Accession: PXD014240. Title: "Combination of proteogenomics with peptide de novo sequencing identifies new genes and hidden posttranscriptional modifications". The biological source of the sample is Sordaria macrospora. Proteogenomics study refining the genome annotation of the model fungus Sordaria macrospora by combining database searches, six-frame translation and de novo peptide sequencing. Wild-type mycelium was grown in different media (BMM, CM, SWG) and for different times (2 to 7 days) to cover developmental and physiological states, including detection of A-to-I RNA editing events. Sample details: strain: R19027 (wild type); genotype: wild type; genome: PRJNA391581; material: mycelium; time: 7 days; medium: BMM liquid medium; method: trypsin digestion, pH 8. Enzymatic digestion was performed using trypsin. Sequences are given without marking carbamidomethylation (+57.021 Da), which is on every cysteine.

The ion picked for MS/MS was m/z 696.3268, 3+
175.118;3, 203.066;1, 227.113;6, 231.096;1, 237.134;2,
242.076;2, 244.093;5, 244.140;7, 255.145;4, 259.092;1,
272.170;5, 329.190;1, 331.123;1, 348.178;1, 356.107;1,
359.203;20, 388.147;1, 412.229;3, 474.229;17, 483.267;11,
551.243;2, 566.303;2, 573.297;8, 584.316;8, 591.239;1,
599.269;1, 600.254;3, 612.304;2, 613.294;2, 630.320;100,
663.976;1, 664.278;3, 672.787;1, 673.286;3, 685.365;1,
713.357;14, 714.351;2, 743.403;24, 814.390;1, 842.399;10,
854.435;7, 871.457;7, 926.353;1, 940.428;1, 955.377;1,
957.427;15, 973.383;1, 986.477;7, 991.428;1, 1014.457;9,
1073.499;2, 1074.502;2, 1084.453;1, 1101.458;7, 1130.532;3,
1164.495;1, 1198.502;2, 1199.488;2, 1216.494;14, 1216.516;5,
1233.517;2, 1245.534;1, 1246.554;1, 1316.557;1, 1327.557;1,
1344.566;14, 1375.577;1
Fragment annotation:
175.118: y1
272.170: y2
359.203: y3
474.229: y4
573.297: y5
630.320: y6
743.403: y7
871.457: y8
1130.532: y11
244.140: b2
412.229: b4
483.267: b5
584.316: b6
713.357: b7
842.399: b8
957.427: b9
1014.457: b10
551.243: b11²⁺
1216.516: b12
1344.566: b13
672.787: b13²⁺
255.145: y2-NH3
612.304: y6-H2O
613.294: y6-NH3
854.435: y8-NH3
227.113: b2-NH3
566.303: b6-H2O
348.178: b7-H2O²⁺
1084.453: b11-NH3
1198.502: b12-H2O
1199.488: b12-NH3
664.278: b13-NH3²⁺
685.365: a7
203.066: internal SD
231.096: internal TE
244.093: internal DQ
259.092: internal EE
331.123: internal SDQ
388.147: internal GSDQ
599.269: internal PAATEE
First choice: SRPAATEEDGSDQIGVDSPR (99%)
Modified residues: none | Molecular formula: C83H135N27O36 | Calculated monoisotopic mass: 2085.9563 Da | Precursor error: +1.1 ppm | Protein: non-specific serine/threonine protein kinase (SMACR_02921, A0A8S8ZXD3) | Protein's organism: Sordaria macrospora | Measured neutral mass: 2085.959 Da | Stretches of unproven order: S1-R2, P3-A4